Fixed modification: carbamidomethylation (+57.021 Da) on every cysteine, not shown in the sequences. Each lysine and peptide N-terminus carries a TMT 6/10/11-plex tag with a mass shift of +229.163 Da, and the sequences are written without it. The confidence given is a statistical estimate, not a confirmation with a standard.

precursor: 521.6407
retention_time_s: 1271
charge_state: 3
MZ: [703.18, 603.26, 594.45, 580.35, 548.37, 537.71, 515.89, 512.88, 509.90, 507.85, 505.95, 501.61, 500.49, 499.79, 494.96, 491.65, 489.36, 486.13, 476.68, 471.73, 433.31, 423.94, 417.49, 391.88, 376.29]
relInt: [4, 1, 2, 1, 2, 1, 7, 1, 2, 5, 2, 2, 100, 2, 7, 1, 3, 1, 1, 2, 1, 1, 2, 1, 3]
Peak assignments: 376.29 is y1, 489.36 is y2, 471.73 is b6-H2O++, 515.89 is p-H2O+++
Possible peptides:
- RLAM[+15.9949]ENNIK, highly likely
Monoisotopic mass: 1561.9016 Da
Mass error: -0.8 ppm
Matched intensity: 10%
Bond coverage: 2 of 8
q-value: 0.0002
Protein: Lipoamide acyltransferase component of branched-chain alpha-keto acid dehydrogenase complex, mitochondrial (DBT, P11182)
Location: 179-187
Species: Homo sapiens
Neutral mass: 1561.900 Da
Residues the ladder does not order: R1-N7

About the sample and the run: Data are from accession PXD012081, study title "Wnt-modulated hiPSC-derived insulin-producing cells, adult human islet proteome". Sample source (organism): Homo sapiens. Sample conditions: run type: fraction series; material: hiPSC-derived pancreatic endocrine cells and adult pancreatic islets (mixed in TMT pool); extract: basic pH reversed-phase peptide fraction. Proteins were cut into peptides with trypsin. Spectra were acquired by CID fragmentation; the instrument was Orbitrap Fusion. Fragment m/z values are accurate only to about 0.5.